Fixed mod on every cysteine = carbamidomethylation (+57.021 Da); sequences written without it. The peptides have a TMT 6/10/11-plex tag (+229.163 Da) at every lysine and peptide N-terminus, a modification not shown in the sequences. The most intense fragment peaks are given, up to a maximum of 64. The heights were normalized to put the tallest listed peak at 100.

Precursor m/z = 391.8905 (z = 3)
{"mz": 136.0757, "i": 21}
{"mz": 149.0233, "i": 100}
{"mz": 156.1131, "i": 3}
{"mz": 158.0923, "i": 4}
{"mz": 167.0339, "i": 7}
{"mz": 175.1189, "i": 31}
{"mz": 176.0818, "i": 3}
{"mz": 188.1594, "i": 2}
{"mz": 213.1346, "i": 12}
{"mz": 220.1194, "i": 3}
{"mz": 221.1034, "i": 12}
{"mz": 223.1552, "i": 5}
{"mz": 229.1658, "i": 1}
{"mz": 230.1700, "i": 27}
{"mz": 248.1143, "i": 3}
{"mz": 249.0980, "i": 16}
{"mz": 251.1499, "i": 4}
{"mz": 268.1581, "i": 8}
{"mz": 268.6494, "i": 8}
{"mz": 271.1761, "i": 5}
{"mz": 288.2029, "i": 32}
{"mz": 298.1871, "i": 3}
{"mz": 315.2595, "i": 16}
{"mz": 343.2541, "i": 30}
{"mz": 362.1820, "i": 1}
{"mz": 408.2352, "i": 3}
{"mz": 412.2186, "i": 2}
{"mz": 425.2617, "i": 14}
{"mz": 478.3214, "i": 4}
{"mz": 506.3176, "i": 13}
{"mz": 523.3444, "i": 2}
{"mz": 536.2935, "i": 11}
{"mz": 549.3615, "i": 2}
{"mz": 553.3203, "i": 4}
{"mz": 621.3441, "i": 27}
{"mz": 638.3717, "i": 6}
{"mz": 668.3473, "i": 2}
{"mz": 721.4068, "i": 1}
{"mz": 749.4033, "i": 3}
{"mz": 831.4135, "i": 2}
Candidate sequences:
1. LYDQHIR	99%
Chemical formula: C50[13C]4H85N14[15N]O14; Share of listed intensity explained: 61%; Bonds covered: 6 of 6; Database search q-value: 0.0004; Species: Homo sapiens; Residues the ladder does not order: none
Labelled peaks:
ion	m/z
y2	288.2029
y1	175.1189
b1	343.2541
cleaved tag	230.1700
b3	621.3441
immonium Y	136.0757
a1	315.2595
y3	425.2617
b2	506.3176
y3(2+)	213.1346
y4-NH3	536.2935
y4-NH3(2+)	268.6494
y2-NH3	271.1761
int HI-CO	223.1552
int HI	251.1499
y1-NH3	158.0923
a2	478.3214
y4	553.3203
b4	749.4033
y3-NH3	408.2352
y5	668.3473
y6	831.4135
a4	721.4068

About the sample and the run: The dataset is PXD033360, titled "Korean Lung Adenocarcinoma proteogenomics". This one is from Homo sapiens. Recorded for this sample: material: lung tissue; clinical group: never-smoker lung adenocarcinoma without EGFR or ALK alteration; extract: tryptic peptides, high-pH reversed-phase fraction, global proteome; fraction: 17. The protease used was trypsin. Instrument = Q Exactive; fragmentation = HCD.